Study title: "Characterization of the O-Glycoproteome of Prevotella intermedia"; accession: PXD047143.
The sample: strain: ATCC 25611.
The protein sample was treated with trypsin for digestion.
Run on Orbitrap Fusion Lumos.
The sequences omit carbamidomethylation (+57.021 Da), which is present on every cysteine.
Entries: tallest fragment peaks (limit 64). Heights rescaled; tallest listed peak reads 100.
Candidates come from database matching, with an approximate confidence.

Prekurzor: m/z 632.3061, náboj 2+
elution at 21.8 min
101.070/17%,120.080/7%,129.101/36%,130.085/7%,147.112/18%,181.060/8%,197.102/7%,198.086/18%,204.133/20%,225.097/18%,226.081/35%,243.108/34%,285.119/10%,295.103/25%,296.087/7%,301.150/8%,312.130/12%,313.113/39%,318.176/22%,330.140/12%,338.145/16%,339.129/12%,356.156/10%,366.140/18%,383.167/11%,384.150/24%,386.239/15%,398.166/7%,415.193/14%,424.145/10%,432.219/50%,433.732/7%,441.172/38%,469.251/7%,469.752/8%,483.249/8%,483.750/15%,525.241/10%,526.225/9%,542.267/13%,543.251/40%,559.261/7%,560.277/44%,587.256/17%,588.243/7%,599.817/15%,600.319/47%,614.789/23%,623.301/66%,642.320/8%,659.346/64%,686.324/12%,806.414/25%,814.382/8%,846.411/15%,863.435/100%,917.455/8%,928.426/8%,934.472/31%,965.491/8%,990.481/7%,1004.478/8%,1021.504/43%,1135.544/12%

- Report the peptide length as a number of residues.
  It contains 12 residues.

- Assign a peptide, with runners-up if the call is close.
  * QNSAGFVQNNGK - confident

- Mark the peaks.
  101.070 is a1+; 120.080 is immonium F; 129.101 is y1-H2O+; 130.085 is y1-NH3+; 147.112 is y1+; 204.133 is y2+; 225.097 is b2-H2O+; 226.081 is b2-NH3+; 243.108 is b2+; 301.150 is y3-NH3+; 312.130 is b3-H2O+; 313.113 is b3-NH3+; 318.176 is y3+; 330.140 is b3+; 383.167 is b4-H2O+; 384.150 is b4-NH3+; 415.193 is y4-NH3+; 432.219 is y4+; 441.172 is b5-NH3+; 543.251 is y5-NH3+; 560.277 is y5+; 587.256 is b6-H2O+; 588.243 is b6-NH3+; 623.301 is p-H2O++; 642.320 is y6-NH3+; 659.346 is y6+; 686.324 is b7-H2O+; 806.414 is y7+; 814.382 is b8-H2O+; 846.411 is y8-NH3+; 863.435 is y8+; 928.426 is b9-H2O+; 934.472 is y9+; 1004.478 is y10-NH3+; 1021.504 is y10+; 1135.544 is y11+

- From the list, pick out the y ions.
  y1, y2, y3, y4, y5, y6, y7, y8, y9, y10 and y11.

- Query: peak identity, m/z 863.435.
  The peak at m/z 863.435 is y8+: the last 8 residues (GFVQNNGK), charge 1+.

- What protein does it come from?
  Uncharacterized protein (CTI16_08635, A0A0H5B4E1), residues 222 to 233; it is shared, with other genes numbering 2.

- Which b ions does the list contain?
  b2 and b3.